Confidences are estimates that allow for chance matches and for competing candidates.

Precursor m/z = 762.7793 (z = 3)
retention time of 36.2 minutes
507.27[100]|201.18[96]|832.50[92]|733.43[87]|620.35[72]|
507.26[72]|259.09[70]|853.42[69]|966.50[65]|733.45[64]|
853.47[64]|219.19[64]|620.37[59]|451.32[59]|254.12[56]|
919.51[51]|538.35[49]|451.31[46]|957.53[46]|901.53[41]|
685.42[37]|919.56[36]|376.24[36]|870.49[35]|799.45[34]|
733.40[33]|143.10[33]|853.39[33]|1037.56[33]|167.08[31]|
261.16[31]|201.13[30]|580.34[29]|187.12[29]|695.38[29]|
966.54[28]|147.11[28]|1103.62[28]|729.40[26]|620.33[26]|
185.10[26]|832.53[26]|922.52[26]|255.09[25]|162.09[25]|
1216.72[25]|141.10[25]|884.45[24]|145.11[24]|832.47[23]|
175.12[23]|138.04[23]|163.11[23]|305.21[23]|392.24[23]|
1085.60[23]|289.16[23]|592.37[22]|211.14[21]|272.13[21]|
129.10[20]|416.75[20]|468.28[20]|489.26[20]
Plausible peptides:
  [iTRAQ8plex]-SDIIVSPSILSANFSK[iTRAQ8plex], probability 0.99
Molecular formula: C89[13C]14H172N24[15N]2O31; Calculated mass: 2285.3092 Da; Intensity explained: 37%; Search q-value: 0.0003; Neutral mass: 2285.316 Da; Residues whose order the peaks leave open: P7-S8
What each peak is:
y2-NH3++	261.16
tag ion	305.21
b1	392.24
y1	451.32
b2-H2O	489.26
b2	507.27
y2	538.35
b3	620.35
y3	685.42
b4	733.43
y4	799.45
b5	832.50
y5-NH3	853.47
y5	870.49
b6-H2O	901.53
b6	919.56
y6	957.53
b8-H2O	1085.60
b8	1103.62
b9	1216.72

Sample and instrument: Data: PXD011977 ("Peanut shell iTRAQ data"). The origin of the sample is Arachis hypogaea. Digestion: trypsin. Measurements were performed with TripleTOF 5600 as the instrument.